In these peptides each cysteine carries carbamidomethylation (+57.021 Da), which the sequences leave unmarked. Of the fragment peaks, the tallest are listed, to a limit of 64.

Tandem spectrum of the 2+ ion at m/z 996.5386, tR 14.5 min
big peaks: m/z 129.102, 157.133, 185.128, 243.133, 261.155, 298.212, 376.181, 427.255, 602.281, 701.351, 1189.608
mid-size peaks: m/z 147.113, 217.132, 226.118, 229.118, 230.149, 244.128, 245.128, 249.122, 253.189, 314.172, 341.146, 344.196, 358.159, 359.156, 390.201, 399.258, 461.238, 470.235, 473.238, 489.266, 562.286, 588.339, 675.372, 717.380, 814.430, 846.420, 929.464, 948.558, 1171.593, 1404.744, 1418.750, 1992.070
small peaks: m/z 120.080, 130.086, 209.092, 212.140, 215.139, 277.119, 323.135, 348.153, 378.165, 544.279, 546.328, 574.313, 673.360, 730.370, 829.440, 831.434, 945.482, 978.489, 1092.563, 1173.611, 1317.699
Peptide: ALIEFTKPFVEEVIDNK
Conf.: 99%
Calculated mass: 1991.0615 Da
Error: +0.6 ppm
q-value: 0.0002
Measured neutral mass: 1991.063 Da
Order taken from the database: A1-L2
Peak identities: immonium F = 120.080; y1-H2O+ = 129.102; y1-NH3+ = 130.086; y1+ = 147.113; a2+ = 157.133; b2+ = 185.128; internal-TK-H2O = 212.140; internal-IE-CO = 215.139; internal-PF-CO = 217.132; internal-VE = 229.118; internal-TK = 230.149; internal-IE = 243.133; y2-NH3+ = 244.128; internal-PF = 245.128; internal-FT = 249.122; y2+ = 261.155; internal-EF = 277.119; b3+ = 298.212; internal-PFV = 344.196; internal-VEE = 358.159; y3-NH3+ = 359.156; y3+ = 376.181; internal-EFT = 378.165; internal-IEF = 390.201; a4+ = 399.258; b4+ = 427.255; internal-PFVE = 473.238; y4+ = 489.266; y5+ = 588.339; internal-PFVEE = 602.281; b6+ = 675.372; internal-PFVEEV = 701.351; y6+ = 717.380; y7+ = 846.420; y8+ = 945.482; y9+ = 1092.563; y10-H2O+ = 1171.593; y10+ = 1189.608; y11+ = 1317.699; b12+ = 1404.744; y12+ = 1418.750; p+ = 1992.070

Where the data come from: Sample details: material: cells. Cleavage enzyme: trypsin. The mass spectrometer used for acquisition was Orbitrap Fusion Lumos.